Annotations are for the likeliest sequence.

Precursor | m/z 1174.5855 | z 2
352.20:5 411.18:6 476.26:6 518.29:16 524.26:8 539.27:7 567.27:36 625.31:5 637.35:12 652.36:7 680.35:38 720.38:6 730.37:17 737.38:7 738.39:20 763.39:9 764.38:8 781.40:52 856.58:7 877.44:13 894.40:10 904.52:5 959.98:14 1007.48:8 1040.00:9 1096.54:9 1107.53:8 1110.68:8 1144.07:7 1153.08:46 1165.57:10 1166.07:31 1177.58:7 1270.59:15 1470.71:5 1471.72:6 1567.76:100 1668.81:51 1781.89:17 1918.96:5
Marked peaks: 1567.76 y13; 781.40 b6; 1668.81 y14; 680.35 b5; 567.27 b4; 1166.07 precursor-17^2; 730.37 y6; 1781.89 y15; 518.29 y4; 1270.59 y10; 959.98 y16^2; 877.44 y7; 1165.57 precursor-18^2; 1040.00 y17^2; 1096.54 y18^2; 763.39 b6-18; 1107.53 y9; 524.26 internal LC[+57.0215]HL; 539.27 a4; 652.36 a5; 411.18 internal LC[+57.0215]H; 1471.72 b12; 1470.71 y12; 352.20 internal HLT; 1918.96 y16
Proposed sequence: [+43.0058]-LLC[+57.0215]HLTPSIYTEFPDETLR
Reliability: near certain, 99%
Calculated mass: 2347.1518 Da
Precursor error: +2.0 ppm
Share of listed intensity explained: 76%
Bonds covered: 12 of 18
Protein match: Integrator complex subunit 3 (INTS3, Q68E01)
Protein positions: 738-756
Measured neutral mass: 2347.156 Da
Stretches of unproven order: S8-I9, T11-E12, P14-D15, E16-R19

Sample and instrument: Taxon: Homo sapiens. Sample conditions: strain: BT-474; material: cultured breast cancer cells; extract: full proteome, hydrophilic strong anion exchange fractionation; fraction: 21. Digested with trypsin. The data were collected using HCD fragmentation.